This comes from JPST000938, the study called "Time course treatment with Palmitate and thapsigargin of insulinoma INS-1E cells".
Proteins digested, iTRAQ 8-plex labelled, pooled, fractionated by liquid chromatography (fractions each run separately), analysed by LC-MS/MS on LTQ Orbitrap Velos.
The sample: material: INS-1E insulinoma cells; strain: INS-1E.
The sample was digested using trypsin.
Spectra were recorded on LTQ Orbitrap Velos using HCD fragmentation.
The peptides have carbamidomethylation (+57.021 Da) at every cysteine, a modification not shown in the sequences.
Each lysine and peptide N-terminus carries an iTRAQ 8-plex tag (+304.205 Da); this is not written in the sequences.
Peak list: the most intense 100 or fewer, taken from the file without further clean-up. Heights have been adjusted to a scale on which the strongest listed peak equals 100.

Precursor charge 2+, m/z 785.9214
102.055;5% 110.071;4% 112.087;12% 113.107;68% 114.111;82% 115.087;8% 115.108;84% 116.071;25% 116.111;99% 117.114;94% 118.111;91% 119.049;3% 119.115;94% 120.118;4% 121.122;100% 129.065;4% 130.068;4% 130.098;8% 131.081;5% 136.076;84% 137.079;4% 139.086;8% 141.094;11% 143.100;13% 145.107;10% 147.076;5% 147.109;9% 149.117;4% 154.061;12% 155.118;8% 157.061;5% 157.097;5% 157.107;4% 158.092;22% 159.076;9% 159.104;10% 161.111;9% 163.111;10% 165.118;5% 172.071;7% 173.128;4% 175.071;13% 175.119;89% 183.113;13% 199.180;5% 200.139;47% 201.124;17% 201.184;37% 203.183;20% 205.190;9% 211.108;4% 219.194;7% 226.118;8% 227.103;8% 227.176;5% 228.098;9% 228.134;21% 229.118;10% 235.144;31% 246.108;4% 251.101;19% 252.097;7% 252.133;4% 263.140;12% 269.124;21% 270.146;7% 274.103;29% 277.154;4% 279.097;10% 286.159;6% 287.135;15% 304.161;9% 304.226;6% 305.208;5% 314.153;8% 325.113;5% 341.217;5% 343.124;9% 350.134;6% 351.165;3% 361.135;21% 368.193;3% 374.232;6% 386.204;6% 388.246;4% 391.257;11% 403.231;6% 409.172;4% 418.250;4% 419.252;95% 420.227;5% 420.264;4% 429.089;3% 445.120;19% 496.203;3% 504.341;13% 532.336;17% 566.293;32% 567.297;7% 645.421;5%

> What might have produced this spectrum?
{"NILSSADYVER": "99%"}

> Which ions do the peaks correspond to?
imm(E) 102.055, imm(R-17) 112.087, tag reporter 113.107, tag reporter 114.111, tag reporter 115.108, tag reporter 116.111, tag reporter 117.114, tag reporter 118.111, tag reporter 119.115, tag reporter 120.118, tag reporter 121.122, imm(Y) 136.076, imm(Y) 13C 137.079, y1-18 157.107, y1-17 158.092, y1 175.119, internal-SSA-18 228.098, internal-SSA 246.108, internal-SAD 274.103, y2-17 287.135, y2 304.161, cleaved tag 305.208, internal-ADY 350.134, internal-SSAD 361.135, y3-17 386.204, a1 391.257, y3 403.231, b1 419.252, a2 504.341, b2 532.336, y4 566.293, y4 13C 567.297, b3 645.421

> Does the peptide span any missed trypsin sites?
Zero missed sites.